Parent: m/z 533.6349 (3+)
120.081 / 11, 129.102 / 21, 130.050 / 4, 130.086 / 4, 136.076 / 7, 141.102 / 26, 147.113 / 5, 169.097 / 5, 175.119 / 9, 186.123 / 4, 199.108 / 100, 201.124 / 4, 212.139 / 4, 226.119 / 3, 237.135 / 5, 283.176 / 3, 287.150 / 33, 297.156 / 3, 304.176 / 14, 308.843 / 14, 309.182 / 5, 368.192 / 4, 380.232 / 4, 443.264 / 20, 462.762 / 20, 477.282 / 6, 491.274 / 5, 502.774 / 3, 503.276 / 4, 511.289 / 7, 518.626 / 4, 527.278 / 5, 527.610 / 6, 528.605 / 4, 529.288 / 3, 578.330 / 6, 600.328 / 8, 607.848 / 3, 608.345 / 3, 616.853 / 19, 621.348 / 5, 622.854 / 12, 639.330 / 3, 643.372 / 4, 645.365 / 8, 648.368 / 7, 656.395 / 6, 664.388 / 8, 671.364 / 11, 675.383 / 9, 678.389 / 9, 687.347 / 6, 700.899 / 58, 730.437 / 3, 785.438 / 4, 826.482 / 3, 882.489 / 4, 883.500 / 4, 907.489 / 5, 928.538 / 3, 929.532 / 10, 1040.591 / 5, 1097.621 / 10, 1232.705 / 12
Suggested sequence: TPSPLVPPGSSPLPPR, probability 0.55
Measured neutral mass: 1597.883 Da
Annotated peaks: 175.119 = y1, 199.108 = b2, 700.899 = y14 2+

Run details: Sample origin: Homo sapiens. Conditions of this sample: strain: HEK293T; material: cells; treatment: paclitaxel (mitotic arrest); time: mitosis; medium: DMEM with 10% fetal bovine serum; extract: anti-FLAG immunoprecipitation, in-gel digest. Enzyme: trypsin. The mass spectrometer used was Q Exactive HF, with HCD as the fragmentation method.